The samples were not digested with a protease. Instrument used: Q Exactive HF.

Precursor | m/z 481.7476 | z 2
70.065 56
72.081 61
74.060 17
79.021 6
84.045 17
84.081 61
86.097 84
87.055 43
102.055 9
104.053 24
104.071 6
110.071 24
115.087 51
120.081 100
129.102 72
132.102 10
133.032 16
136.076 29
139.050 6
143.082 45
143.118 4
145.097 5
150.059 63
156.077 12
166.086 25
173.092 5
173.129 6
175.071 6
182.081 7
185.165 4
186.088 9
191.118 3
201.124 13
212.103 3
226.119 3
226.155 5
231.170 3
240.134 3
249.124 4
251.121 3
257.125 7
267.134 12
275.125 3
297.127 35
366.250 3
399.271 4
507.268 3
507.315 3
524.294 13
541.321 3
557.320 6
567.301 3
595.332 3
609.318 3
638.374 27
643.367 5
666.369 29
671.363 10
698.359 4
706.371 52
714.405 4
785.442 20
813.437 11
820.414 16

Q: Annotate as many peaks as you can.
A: 70.065 (P immonium); 72.081 (V immonium); 87.055 (N immonium); 104.053 (M immonium); 115.087 (a2); 120.081 (F immonium); 143.082 (b2); 150.059 (y1); 186.088 (internal AN); 212.103 (internal NP); 257.125 (b3); 297.127 (y2); 557.320 (internal PRGVF); 567.301 (b6); 609.318 (y5); 638.374 (a7); 666.369 (b7); 706.371 (y6); 785.442 (a8); 813.437 (b8); 820.414 (y7)

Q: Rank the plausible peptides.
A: AANPRGVFM - confident, 99%

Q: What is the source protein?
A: Valine--tRNA ligase (VARS1, P26640, Homo sapiens), residues 330 to 338.

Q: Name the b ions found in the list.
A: b2, b3, b6, b7 and b8.